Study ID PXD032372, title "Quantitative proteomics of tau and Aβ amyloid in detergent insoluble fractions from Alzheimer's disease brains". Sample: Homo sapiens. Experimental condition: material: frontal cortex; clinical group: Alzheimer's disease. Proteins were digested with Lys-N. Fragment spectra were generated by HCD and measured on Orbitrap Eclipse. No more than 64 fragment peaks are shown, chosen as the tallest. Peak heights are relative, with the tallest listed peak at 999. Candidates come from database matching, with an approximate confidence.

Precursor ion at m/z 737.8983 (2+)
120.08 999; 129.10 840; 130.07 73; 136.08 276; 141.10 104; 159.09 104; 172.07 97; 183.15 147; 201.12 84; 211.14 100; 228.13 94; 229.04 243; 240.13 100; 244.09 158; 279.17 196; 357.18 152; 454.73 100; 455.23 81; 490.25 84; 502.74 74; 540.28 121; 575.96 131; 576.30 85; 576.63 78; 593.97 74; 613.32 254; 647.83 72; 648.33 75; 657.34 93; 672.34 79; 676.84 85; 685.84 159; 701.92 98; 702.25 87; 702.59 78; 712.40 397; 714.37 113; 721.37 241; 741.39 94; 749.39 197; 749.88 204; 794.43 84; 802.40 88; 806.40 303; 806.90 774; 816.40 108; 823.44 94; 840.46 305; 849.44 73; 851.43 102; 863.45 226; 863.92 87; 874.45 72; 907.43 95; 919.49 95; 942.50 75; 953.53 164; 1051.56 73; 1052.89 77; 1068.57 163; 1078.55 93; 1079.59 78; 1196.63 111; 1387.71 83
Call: KQQEVVQIDQFL, 0.99
Backbone bonds with an ion: 7 of 11
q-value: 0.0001
From protein: F-box only protein 41 (FBXO41, Q8TF61)
Residues: 300-311
Species: Homo sapiens
Annotation:
120.08 999 "immonium F"; 129.10 840 "unassigned"; 130.07 73 "unassigned"; 136.08 276 "unassigned"; 141.10 104 "unassigned"; 159.09 104 "unassigned"; 172.07 97 "unassigned"; 183.15 147 "unassigned"; 201.12 84 "unassigned"; 211.14 100 "unassigned"; 228.13 94 "unassigned"; 229.04 243 "unassigned"; 240.13 100 "b2-NH3"; 244.09 158 "unassigned"; 279.17 196 "y2"; 357.18 152 "unassigned"; 454.73 100 "unassigned"; 455.23 81 "unassigned"; 490.25 84 "unassigned"; 502.74 74 "unassigned"; 540.28 121 "unassigned"; 575.96 131 "unassigned"; 576.30 85 "unassigned"; 576.63 78 "unassigned"; 593.97 74 "unassigned"; 613.32 254 "b5"; 647.83 72 "unassigned"; 648.33 75 "unassigned"; 657.34 93 "unassigned"; 672.34 79 "b11^2+"; 676.84 85 "unassigned"; 685.84 159 "unassigned"; 701.92 98 "unassigned"; 702.25 87 "unassigned"; 702.59 78 "unassigned"; 712.40 397 "b6"; 714.37 113 "unassigned"; 721.37 241 "unassigned"; 741.39 94 "unassigned"; 749.39 197 "unassigned"; 749.88 204 "unassigned"; 794.43 84 "unassigned"; 802.40 88 "unassigned"; 806.40 303 "unassigned"; 806.90 774 "unassigned"; 816.40 108 "unassigned"; 823.44 94 "b7-NH3"; 840.46 305 "b7"; 849.44 73 "unassigned"; 851.43 102 "unassigned"; 863.45 226 "unassigned"; 863.92 87 "unassigned"; 874.45 72 "unassigned"; 907.43 95 "unassigned"; 919.49 95 "unassigned"; 942.50 75 "unassigned"; 953.53 164 "b8"; 1051.56 73 "b9-NH3"; 1052.89 77 "unassigned"; 1068.57 163 "b9"; 1078.55 93 "unassigned"; 1079.59 78 "unassigned"; 1196.63 111 "b10"; 1387.71 83 "unassigned"